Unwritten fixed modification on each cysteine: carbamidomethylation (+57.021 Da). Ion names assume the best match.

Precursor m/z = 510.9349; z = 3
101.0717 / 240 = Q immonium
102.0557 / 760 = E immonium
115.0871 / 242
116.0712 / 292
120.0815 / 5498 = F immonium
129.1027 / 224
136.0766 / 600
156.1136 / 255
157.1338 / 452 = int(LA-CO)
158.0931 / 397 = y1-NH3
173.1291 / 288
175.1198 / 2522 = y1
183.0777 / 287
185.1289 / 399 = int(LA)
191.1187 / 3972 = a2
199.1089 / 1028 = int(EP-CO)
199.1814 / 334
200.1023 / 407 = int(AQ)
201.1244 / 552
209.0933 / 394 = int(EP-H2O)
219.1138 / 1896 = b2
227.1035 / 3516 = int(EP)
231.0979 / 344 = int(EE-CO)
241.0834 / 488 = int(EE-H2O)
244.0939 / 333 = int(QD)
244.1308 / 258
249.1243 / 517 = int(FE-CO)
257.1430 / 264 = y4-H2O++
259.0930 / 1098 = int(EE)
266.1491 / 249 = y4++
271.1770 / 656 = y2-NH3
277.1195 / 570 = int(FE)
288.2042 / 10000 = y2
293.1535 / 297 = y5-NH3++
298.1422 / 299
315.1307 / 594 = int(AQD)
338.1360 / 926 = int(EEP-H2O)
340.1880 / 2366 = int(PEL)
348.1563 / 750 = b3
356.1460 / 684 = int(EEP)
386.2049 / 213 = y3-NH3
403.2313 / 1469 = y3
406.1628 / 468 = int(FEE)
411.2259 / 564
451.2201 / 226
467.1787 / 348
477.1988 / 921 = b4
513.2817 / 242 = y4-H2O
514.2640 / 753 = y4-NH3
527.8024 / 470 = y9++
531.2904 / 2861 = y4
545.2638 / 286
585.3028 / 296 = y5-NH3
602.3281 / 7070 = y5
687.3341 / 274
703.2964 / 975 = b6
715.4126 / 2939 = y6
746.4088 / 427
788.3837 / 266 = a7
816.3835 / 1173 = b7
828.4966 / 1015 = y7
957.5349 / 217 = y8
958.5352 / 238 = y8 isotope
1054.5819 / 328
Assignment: AFEEPELLAQDIR
P(correct): 0.99
Mods: none | Molecular formula: C68H107N17O23 | Calculated monoisotopic mass: 1529.7726 Da | Explained intensity: 91% | Backbone bonds with an ion: 11 of 12 | Protein match: Epoxide hydrolase 1 (EPHX1, P07099) | Residues: 434-446 | Order not fixed by the main ion series: A1-F2

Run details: The sample is from Homo sapiens. Experimental condition: method: Q Exactive, LC-MS/MS. Which fragmentation method? HCD.